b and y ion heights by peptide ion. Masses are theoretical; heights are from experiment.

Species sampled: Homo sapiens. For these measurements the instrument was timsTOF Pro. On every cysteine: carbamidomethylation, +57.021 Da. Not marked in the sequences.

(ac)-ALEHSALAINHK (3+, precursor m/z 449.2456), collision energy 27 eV
284.1717 = 61 "y2"
290.6399 = 86 "b5 2+"
326.1585 = 100 "b6 2+"
356.1816 = 38 "b3"
398.2146 = 65 "y3"
493.2405 = 51 "b4"
495.7776 = 60 "y9 2+"
511.2987 = 47 "y4"
560.2989 = 72 "y10 2+"
580.2725 = 58 "b5"
582.3358 = 81 "y5"
616.8409 = 56 "y11 2+"
651.3097 = 65 "b6"
695.4199 = 46 "y6"
764.3937 = 73 "b7"
766.4570 = 81 "y7"
835.4308 = 71 "b8"
853.4890 = 66 "y8"
990.5479 = 10 "y9"

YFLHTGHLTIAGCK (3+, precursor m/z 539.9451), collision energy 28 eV
307.1435 = 22 "y2"
311.1390 = 24 "b2"
364.1649 = 47 "y3"
428.7086 = 52 "b7 2+"
435.2020 = 38 "y4"
450.2420 = 47 "y8 2+"
485.2507 = 29 "b8 2+"
529.2766 = 55 "y10 2+"
535.7745 = 11 "b9 2+"
548.2861 = 100 "y5"
561.2820 = 20 "b4"
592.3166 = 47 "b10 2+"
597.8060 = 73 "y11 2+"
627.8351 = 22 "b11 2+"
649.3338 = 96 "y6"
654.3481 = 51 "y12 2+"
656.3459 = 35 "b12 2+"
662.3297 = 12 "b5"
719.3511 = 18 "b6"
727.8823 = 47 "y13 2+"
736.3612 = 23 "b13 2+"
762.4178 = 37 "y7"
856.4100 = 34 "b7"
899.4767 = 6 "y8"
956.4982 = 22 "y9"
1057.5459 = 37 "y10"

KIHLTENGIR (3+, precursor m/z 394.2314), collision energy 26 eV
297.1921 = 45 "b5 2+"
345.2245 = 37 "y3"
379.2452 = 41 "b3"
447.2456 = 45 "b8 2+"
459.2674 = 100 "y4"
470.2540 = 38 "y8 2+"
492.3293 = 34 "b4"
588.3100 = 62 "y5"
689.3577 = 24 "y6"
802.4418 = 38 "y7"

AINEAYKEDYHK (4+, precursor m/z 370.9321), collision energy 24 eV
284.1717 = 100 "y2"
410.2034 = 42 "y6 2+"
447.2350 = 87 "y3"
491.7351 = 73 "y7 2+"
527.2537 = 26 "y8 2+"
562.2620 = 89 "y4"
662.3144 = 12 "b6"
691.3046 = 29 "y5"
819.3995 = 69 "y6"
1053.5000 = 64 "y8"

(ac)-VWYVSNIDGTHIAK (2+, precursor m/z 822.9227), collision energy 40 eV
328.1656 = 46 "b2"
331.2340 = 14 "y3"
468.2929 = 41 "y4"
491.2289 = 100 "b3"
569.3406 = 24 "y5"
590.2973 = 27 "b4"
626.3621 = 28 "y6"
677.3293 = 11 "b5"
741.3890 = 6 "y7"
791.3723 = 30 "b6"
854.4730 = 11 "y8"
904.4564 = 26 "b7"
968.5160 = 18 "y9"
1019.4833 = 28 "b8"
1055.5480 = 75 "y10"
1076.5048 = 41 "b9"
1154.6165 = 19 "y11"
1314.6113 = 6 "b11"
1317.6797 = 27 "y12"